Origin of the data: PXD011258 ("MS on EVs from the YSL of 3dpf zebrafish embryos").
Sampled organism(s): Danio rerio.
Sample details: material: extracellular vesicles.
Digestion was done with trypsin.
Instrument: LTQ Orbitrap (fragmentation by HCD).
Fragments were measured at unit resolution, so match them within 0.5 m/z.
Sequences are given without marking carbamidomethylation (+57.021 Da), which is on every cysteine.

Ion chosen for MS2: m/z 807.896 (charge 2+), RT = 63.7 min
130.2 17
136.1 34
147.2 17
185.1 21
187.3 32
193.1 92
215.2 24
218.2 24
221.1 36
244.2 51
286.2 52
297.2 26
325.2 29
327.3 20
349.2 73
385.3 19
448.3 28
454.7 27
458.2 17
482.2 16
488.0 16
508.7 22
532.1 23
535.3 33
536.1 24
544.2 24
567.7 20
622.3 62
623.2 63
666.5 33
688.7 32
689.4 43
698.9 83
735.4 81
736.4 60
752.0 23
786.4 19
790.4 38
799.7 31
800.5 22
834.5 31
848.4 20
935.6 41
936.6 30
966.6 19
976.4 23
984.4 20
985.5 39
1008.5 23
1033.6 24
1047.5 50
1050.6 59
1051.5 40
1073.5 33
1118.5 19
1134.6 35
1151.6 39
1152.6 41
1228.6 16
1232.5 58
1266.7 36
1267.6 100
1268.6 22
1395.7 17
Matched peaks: y1-NH3+ (130.2), imm Y (136.1), y1+ (147.2), a2+ (193.1), b2+ (221.1), y3+ or b3+ (349.2), y4+ (448.3), y5+ (535.3), y6+ (622.3), y7+ (735.4), y8+ (834.5), y9+ (935.6), y9+ iso1 (936.6), b9-NH3+ (976.4), y10-NH3+ (1033.6), y10+ (1050.6), y10+ iso1 (1051.5), y11+ (1151.6), y12+ (1266.7)
Peptide: GYQDTDTVLSSVTTK, 0.99
Chemical formula: C68H111N17O28 | Calculated monoisotopic mass: 1613.7784 Da | Share of listed intensity explained: 35% | Backbone bonds with an ion: 11 of 14 | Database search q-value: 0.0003 | Species: Danio rerio | Measured neutral mass: 1613.777 Da | Stretches of unproven order: G1-Y2, V12-T14